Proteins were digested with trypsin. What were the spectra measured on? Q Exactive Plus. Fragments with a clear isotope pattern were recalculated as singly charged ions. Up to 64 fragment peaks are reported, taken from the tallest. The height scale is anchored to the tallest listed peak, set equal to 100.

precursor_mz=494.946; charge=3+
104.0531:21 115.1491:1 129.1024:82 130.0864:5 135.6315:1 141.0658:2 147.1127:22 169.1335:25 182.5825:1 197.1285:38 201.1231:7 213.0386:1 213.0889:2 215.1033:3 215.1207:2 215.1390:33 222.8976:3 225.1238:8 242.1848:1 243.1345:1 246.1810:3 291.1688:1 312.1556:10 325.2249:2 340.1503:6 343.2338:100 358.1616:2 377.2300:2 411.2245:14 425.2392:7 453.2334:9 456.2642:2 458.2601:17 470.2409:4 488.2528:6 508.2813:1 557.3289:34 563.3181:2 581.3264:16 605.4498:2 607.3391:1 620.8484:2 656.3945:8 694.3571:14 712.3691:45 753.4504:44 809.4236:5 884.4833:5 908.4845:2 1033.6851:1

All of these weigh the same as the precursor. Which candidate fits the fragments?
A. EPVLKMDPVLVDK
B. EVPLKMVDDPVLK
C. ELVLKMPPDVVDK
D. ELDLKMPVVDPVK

Result: D, ELDLKMPVVDPVK. Ion matches (b and y): 1 for A, 1 for B, 3 for C and 12 for D.

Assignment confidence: 99%
Interpreted peaks: 104.05 immonium M, 129.10 y1-18, 130.09 y1-17, 147.11 y1, 169.13 internal PV-28, 197.13 internal PV, 213.09 internal DP, 215.10 internal VD, 215.14 a2, 225.12 b2-18, 242.18 internal LK, 243.13 b2, 246.18 y2, 291.17 b5-18(2+), 312.16 internal VDP, 325.22 y3-18, 340.15 b3-18, 343.23 y3, 358.16 b3, 377.23 y7(2+), 411.22 internal PVVD, 453.23 b4-18, 456.26 internal KMPV, 458.26 y4, 488.25 internal DLKM, 557.33 y5, 581.33 b5-18, 620.85 y11(2+), 656.39 y6, 712.37 b6-18, 753.45 y7, 809.42 b7-18, 884.48 y8, 908.48 b8-18